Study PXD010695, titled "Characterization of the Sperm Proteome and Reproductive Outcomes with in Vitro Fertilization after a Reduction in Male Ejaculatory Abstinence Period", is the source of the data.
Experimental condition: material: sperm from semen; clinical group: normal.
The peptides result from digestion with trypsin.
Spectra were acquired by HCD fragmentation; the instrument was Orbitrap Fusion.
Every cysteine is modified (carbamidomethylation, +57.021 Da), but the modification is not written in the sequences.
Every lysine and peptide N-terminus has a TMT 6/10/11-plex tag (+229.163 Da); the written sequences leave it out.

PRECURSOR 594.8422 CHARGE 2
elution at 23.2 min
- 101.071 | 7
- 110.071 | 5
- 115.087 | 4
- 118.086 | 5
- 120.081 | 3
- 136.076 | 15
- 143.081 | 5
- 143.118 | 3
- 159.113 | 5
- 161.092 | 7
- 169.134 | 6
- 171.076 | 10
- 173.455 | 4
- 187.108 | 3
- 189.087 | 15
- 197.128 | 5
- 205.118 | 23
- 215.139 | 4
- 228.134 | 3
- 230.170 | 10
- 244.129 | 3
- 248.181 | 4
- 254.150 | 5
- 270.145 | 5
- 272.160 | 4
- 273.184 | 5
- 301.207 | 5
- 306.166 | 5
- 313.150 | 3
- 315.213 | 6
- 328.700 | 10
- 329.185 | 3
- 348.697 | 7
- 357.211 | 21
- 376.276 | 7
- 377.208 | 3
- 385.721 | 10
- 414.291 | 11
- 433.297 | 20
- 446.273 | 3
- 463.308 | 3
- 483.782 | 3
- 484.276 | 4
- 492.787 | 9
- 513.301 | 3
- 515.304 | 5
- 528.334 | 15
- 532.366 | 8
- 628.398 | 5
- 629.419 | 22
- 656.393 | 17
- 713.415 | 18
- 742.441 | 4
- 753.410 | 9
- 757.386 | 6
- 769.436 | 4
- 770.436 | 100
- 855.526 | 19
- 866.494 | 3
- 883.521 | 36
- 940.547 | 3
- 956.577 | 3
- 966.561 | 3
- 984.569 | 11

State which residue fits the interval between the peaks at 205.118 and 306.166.
The spacing of 101.048 matches threonine (T), whose residue mass is 101.048.

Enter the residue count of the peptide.
It has 10 residues.

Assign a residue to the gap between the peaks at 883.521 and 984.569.
The separation is 101.048, consistent with threonine (T) at residue mass 101.048.

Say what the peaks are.
118.086 [y1 +V] | 205.118 [y2 +S] | 306.166 [y3 +T] | 301.207 [b1 +A] | 414.291 [b2 +I] | 528.334 [b3 +N] | 656.393 [b4 +Q] | 713.415 [b5 +G] | 770.436 [b6 +G] | 883.521 [b7 +L] | 984.569 [b8 +T] | 187.108 [y2-H2O] | 757.386 [y8-H2O] | 753.410 [b6-NH3] | 866.494 [b7-NH3] | 966.561 [b8-H2O] | 628.398 [a4] | 742.441 [a6] | 855.526 [a7] | 956.577 [a8] | 161.092 [internal TS-CO] | 171.076 [internal TS-H2O] | 189.087 [internal TS] | 197.128 [internal LT-H2O] | 215.139 [internal LT] | 228.134 [internal IN] | 254.150 [internal GLT-H2O] | 272.160 [internal GLT] | 329.185 [internal GGLT] | 101.071 [imm(Q)] | 230.170 [whole tag]

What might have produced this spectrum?
AINQGGLTSV
Probability correct: 0.99
Competing matches: none close

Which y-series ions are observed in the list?
y1, y2 and y3.

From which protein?
Proteasome subunit alpha type-6 (PSMA6, P60900), residues 31 to 40.

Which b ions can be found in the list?
b1, b2, b3, b4, b5, b6, b7 and b8.